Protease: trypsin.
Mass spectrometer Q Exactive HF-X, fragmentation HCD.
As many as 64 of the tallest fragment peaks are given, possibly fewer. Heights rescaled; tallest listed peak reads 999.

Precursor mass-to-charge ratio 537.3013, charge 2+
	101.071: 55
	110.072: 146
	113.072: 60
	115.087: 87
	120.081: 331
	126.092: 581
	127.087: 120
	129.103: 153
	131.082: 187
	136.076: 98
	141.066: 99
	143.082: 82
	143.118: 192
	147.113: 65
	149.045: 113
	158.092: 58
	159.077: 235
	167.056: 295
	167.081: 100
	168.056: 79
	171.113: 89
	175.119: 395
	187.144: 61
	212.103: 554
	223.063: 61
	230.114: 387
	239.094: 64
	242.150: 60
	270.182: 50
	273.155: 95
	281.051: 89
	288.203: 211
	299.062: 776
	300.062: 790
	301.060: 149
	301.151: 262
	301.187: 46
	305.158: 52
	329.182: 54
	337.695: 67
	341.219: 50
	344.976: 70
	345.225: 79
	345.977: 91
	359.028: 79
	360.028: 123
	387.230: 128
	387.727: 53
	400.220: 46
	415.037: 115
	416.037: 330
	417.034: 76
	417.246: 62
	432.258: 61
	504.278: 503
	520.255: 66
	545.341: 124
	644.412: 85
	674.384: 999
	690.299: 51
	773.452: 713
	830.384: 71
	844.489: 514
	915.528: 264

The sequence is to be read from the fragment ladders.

Taking the precursor at m/z 537.3013 with its charge of 2+, we get a neutral mass of 1072.588 Da.

y series from the C-terminal end, starting value H2O + H+ (19.018):
y1 175.119: +156.101 = R
y2 288.203: +113.084 = L/I
y3 417.246: +129.043 = E
y4 504.278: +87.032 = S
y ion 674.384: +170.106 = a gap (could be A + V, or G + L/I, in either order)
y ion 773.452: +99.068 = V
y ion 844.489: +71.037 = A
y ion 915.528: +71.039 = A
From the last y ion to the whole peptide (MH+): 158.07 = a gap (could be A + S, or G + T, in either order)

b-ion series, N-terminus onward, starting at 1.007 (a proton):
b2 159.077: +158.070 = a gap (could be A + S, or G + T, in either order)
b3 230.114: +71.037 = A
b4 301.151: +71.037 = A
b5 400.220: +99.069 = V

That gives {158.070}AAV{170.106}SELR; these steps do not settle the rest. Leu and Ile weigh the same, so both are written L.

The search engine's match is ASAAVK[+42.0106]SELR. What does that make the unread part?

158.070: AS, 158.069 by calculation
170.106: K[+42.0106], 170.106 by calculation
Calculated mass 1072.588 Da; observed 1072.588 Da.

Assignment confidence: secure, 99%
Interpreted peaks: 115.087 int AA-CO, 126.092 immonium K(ac)-NH3, 131.082 a2+, 141.066 b2-H2O+, 143.082 int AA, 143.118 immonium K(ac), 158.092 y1-NH3+, 159.077 b2+, 171.113 int AV, 175.119 y1+, 212.103 b3-H2O+, 230.114 b3+, 242.150 int AAV, 270.182 int VK[+42.0106], 273.155 a4+, 288.203 y2+, 301.151 b4+, 329.182 b7++, 337.695 y5++, 341.219 int AVK[+42.0106], 387.230 y6++, 400.220 b5+, 417.246 y3+, 504.278 y4+, 674.384 y5+, 773.452 y6+, 844.489 y7+, 915.528 y8+